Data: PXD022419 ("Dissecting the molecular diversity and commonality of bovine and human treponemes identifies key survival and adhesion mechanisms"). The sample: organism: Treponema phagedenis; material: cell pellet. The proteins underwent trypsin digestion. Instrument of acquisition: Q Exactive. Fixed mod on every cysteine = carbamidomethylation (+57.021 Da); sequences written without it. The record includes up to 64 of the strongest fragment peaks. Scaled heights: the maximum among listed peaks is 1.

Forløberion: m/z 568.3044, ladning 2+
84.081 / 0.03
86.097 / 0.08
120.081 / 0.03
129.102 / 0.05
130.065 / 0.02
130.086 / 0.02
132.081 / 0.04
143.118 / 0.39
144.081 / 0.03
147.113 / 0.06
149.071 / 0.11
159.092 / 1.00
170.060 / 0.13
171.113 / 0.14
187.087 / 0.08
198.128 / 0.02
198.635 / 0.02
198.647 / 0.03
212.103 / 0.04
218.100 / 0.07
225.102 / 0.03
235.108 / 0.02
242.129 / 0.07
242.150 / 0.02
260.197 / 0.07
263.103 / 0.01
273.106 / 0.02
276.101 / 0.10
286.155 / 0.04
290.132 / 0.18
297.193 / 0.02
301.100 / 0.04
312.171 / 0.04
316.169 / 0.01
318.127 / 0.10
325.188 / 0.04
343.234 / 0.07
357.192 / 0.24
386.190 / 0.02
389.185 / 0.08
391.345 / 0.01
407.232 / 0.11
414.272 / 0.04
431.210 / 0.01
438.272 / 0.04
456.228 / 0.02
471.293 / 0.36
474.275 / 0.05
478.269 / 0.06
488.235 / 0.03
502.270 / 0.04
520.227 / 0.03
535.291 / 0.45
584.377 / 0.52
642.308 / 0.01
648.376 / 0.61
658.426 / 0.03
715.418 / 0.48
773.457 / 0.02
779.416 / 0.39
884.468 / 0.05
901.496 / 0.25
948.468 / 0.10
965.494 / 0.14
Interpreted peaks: 84.081 (imm K-NH3), 86.097 (imm L/I), 129.102 (y1-H2O), 130.086 (y1-NH3), 143.118 (a2), 147.113 (y1), 159.092 (imm W), 171.113 (b2), 242.150 (int. LGA), 260.197 (y2), 276.101 (int. GAM[Oxidation]), 286.155 (int. VW), 290.132 (int. WM-CO), 318.127 (int. WM), 343.234 (y3-CH4SO), 357.192 (b3), 389.185 (int. LGAM[Oxidation]), 407.232 (y3), 414.272 (y4-CH4SO), 431.210 (int. WML), 471.293 (y5-CH4SO), 478.269 (y4), 488.235 (b4), 535.291 (y5), 584.377 (y6-CH4SO), 648.376 (y6), 715.418 (y7-CH4SO), 779.416 (y7), 901.496 (y8-CH4SO), 948.468 (y8-NH3), 965.494 (y8)
Suggested sequence: AVWMLGAM[Oxidation]LK (0.99)
PTMs: oxidation on M8 | Calculated mass: 1134.5930 Da | Precursor error: +1.1 ppm | Matched intensity: 83% | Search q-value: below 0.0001 | Source protein: Antigen TyF1 (FUT82_14230, A0A0B7GSH7) | Measured neutral mass: 1134.594 Da